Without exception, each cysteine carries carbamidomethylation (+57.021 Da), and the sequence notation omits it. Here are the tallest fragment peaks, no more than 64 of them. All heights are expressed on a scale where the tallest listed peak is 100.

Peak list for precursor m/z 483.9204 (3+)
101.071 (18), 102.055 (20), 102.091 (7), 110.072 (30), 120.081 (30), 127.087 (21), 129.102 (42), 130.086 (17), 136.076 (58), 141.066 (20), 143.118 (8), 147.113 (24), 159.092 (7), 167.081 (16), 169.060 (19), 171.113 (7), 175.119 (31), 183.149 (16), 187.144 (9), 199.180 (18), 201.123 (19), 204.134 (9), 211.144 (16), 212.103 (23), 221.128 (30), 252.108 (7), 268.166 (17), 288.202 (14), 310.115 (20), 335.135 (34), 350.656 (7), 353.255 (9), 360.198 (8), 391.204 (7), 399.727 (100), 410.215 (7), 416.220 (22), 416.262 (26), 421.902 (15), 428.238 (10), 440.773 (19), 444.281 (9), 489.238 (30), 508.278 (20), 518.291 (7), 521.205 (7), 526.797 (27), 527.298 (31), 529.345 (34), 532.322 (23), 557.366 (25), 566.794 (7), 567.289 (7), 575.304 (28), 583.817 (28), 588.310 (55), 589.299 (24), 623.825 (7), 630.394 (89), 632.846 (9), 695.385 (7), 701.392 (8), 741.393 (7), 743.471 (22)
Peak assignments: 175.119 = y(1) +R; 288.202 = y(2) +L; 416.262 = y(3) +Q; 529.345 = y(4) +L; 630.394 = y(5) +T; 743.471 = y(6) +I; 440.773 = y(7)++ +H; 526.797 = y(9)++ +GD; 583.817 = y(10)++ +N; 421.902 = y(11)+++ +P; 575.304 = y(10)-NH3++; 623.825 = y(11)-NH3++; 169.060 = b(2)-H2O; 102.055 = a(1); 310.115 = internal-GDH; 101.071 = imm(Q); 110.072 = imm(H); 527.298 = y(9)++ 13C
Matches:
* EGPNGDHITLQLR	0.99
Order not shown by the fragments: E1-G2, G5-D6

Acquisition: The sample was taken from Macaca mulatta. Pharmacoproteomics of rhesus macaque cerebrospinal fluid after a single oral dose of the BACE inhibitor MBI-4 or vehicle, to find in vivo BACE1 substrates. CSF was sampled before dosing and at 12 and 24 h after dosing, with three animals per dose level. Protease for the digest: trypsin. Measured on Q Exactive (HCD).